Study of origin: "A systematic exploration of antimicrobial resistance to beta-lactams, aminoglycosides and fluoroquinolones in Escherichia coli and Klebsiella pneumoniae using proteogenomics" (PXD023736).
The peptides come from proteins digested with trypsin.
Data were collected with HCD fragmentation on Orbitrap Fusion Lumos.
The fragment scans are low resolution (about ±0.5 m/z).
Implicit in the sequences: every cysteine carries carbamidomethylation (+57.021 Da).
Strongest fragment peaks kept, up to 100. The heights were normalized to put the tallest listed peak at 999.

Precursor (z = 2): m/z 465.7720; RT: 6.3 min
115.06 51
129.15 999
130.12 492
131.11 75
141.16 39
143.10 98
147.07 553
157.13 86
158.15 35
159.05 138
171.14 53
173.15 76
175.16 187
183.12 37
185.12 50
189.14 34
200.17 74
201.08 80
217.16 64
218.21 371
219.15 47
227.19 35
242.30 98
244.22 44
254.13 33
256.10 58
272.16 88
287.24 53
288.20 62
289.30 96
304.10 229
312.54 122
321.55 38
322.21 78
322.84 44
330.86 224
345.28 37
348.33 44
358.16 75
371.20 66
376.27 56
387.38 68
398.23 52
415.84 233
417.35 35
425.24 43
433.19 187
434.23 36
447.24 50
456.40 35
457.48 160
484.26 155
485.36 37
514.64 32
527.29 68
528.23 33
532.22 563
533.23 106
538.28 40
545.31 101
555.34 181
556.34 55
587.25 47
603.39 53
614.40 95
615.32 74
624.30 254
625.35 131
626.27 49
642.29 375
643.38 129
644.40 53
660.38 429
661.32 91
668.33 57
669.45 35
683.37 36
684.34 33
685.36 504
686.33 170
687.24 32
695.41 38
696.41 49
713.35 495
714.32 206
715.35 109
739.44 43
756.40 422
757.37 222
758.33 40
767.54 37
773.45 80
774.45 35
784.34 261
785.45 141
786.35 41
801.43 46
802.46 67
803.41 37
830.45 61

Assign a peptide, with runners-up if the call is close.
{"RDVLASAAK": 0.99}

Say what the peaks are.
  129.15 a1
  147.07 y1
  713.35 b7
  642.29 b6
  218.21 y2
  784.34 b8
  624.30 b6-H2O
  714.32 b7 13C
  555.34 b5
  484.26 b4
  785.45 b8 13C
  625.35 b6-H2O 13C
  643.38 b6 13C
  289.30 y3
  272.16 b2 or y3-NH3
  201.08 y2-NH3
  358.16 y4-H2O
  371.20 b3
  376.27 y4
  556.34 b5 13C
  447.24 y5
  696.41 b7-NH3
  538.28 b5-NH3
  695.41 b7-H2O
  485.36 b4 13C
  254.13 b2-H2O

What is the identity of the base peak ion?
You are looking at a1 at m/z 129.15, which corresponds to the first residue (R), charge 1+, minus CO.

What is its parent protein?
Beta-lactamase (blaCTX-M-15, A0A348AW30), residues 277 to 285.

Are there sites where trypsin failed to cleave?
Cleavage did not occur after R1; the total is 1.

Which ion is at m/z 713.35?
m/z 713.35 is labelled b7, which refers to the first 7 residues (RDVLASA), charge 1+.